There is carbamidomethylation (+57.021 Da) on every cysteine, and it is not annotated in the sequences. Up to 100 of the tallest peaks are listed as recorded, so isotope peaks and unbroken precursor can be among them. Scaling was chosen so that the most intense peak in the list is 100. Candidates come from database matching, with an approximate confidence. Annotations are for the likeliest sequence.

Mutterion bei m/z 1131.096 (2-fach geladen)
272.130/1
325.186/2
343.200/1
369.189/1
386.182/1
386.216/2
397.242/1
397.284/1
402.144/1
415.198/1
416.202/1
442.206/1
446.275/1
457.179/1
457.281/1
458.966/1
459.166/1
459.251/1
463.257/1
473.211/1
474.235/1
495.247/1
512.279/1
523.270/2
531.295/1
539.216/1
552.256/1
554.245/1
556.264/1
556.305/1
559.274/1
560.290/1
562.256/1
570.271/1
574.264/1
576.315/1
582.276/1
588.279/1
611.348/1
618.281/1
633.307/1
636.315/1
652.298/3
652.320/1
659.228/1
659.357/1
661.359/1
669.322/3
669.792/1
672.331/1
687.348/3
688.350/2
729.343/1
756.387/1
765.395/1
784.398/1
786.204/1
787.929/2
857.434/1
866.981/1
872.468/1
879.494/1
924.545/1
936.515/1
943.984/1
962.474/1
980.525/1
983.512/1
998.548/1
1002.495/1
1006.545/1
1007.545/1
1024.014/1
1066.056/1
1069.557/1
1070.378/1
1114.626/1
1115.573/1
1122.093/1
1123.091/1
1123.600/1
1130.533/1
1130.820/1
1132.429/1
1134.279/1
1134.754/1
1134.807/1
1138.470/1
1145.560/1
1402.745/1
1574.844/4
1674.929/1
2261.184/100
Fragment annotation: 386.22 = y3 +PNR, 523.27 = y4 +H, 652.32 = y5 +E, 765.40 = y6 +I, 1006.55 = y8 +QI, 1574.84 = y13, 787.93 = y13²⁺, 343.20 = b3 +LTQ, 474.24 = b4 +M, 588.28 = b6 +GG, 687.35 = b7 +V, 784.40 = b8 +P, 998.55 = b10 +TI, 1069.56 = b11 +A, 369.19 = y3-NH3, 1066.06 = y19-NH3²⁺, 325.19 = b3-H2O, 570.27 = b6-H2O, 980.53 = b10-H2O, 560.29 = a6, 659.36 = a7, 1122.09 = precursor-H2O²⁺, 2261.18 = precursor, 688.35 = b7 M+1
Best match: LTQMGGVPTIAWQIIEHPNR
Confidence in the match: 90%
PTMs: none
Protein: 3-methylmercaptopropionyl-CoA ligase (CCNA_01382, A0A0H3C6D9)
Neutral mass: 2260.177 Da
Residues whose order the peaks leave open: L1-Q3, T9-I10, Q13-I14, P18-R20

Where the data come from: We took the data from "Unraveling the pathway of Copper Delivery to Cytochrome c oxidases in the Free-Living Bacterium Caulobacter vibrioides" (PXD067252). Sample: Caulobacter vibrioides NA1000. Sample details: strain: NA1000; material: whole cells. enzyme=trypsin. Spectra from timsTOF Pro.